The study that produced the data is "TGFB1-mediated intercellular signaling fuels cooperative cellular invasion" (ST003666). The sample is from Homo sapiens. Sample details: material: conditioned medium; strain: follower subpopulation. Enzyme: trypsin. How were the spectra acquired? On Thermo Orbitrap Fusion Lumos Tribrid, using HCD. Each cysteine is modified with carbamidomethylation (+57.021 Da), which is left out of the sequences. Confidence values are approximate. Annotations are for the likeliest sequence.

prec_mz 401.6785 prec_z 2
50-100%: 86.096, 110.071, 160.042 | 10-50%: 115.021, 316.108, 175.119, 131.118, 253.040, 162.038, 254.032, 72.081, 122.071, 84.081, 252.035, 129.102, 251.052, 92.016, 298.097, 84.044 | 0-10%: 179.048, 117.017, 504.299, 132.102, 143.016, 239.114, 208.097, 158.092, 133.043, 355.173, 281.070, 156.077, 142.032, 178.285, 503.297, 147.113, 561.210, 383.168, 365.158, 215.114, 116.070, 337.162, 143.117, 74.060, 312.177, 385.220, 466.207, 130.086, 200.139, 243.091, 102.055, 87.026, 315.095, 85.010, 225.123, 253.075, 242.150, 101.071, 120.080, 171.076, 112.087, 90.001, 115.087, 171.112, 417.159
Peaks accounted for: no ion series assigned
Best candidate: no reliable match